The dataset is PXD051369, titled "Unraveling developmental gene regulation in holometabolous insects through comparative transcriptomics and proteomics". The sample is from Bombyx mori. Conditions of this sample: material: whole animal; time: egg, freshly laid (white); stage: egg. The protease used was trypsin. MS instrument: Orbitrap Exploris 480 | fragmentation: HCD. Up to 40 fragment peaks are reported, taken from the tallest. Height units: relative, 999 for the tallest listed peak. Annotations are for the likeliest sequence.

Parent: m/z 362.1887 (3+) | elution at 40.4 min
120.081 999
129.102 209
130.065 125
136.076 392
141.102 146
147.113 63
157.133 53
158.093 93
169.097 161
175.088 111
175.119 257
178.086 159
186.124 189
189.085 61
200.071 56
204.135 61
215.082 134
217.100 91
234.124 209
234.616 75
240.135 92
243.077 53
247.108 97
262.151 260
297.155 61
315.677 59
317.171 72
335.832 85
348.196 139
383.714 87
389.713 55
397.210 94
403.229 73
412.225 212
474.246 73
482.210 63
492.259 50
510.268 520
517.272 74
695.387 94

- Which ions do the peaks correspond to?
  - 120.081: Imm-F
- 158.093: y1-NH3
- 175.119: y1
- 189.085: int. TS
- 234.124: a2
- 262.151: y2
- 348.196: y5++
- 383.714: y6++
- 412.225: y7++
- 492.259: y4-H2O
- 510.268: y4
- 695.387: y5

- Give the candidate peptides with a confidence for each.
  1. NFGAK[+57.0215]FTSR	0.90